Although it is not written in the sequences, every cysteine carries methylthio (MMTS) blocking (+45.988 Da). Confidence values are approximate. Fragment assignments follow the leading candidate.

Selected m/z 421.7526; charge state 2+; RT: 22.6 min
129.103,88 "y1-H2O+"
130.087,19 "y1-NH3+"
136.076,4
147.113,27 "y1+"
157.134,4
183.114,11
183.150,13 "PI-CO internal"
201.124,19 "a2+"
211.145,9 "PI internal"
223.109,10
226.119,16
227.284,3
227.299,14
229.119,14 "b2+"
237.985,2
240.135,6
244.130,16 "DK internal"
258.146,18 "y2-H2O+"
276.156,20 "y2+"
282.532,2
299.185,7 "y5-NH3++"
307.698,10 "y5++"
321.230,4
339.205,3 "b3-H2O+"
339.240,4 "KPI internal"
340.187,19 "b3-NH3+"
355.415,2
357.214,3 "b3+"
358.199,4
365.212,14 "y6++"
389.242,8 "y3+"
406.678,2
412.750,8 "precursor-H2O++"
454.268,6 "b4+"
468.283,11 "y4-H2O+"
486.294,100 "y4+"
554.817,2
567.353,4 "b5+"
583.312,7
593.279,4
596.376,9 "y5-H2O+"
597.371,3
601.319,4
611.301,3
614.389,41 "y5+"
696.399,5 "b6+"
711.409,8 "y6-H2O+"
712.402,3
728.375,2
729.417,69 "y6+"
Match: LDKPIEK [almost certain, 99%]
Mods: none
Molecular formula: C38H67N9O12
Monoisotopic mass: 841.4909 Da
Source protein: GDP-fucose transporter 1 (GFT1, Q84L08)
Stretches of unproven order: none

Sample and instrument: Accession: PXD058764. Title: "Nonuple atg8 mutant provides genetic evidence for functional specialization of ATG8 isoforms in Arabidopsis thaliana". The specimen is from Arabidopsis thaliana. The study tests whether the nine ATG8 isoforms of Arabidopsis thaliana have specialised functions, using a nonuple atg8 mutant complemented with single isoforms. Proximity labelling proteomics (TurboID fused to ATG8A or ATG8H, with TurboID alone as control) in seedlings under nitrogen starvation or control medium identifies isoform-specific interactors. Conditions of this sample: strain: Col-0; material: seedlings, 7-day-old; extract: streptavidin pull-down of biotinylated proteins, on-bead trypsin digest. Enzyme used for proteolysis: trypsin. Which instrument and fragmentation? Orbitrap Exploris 480 and HCD.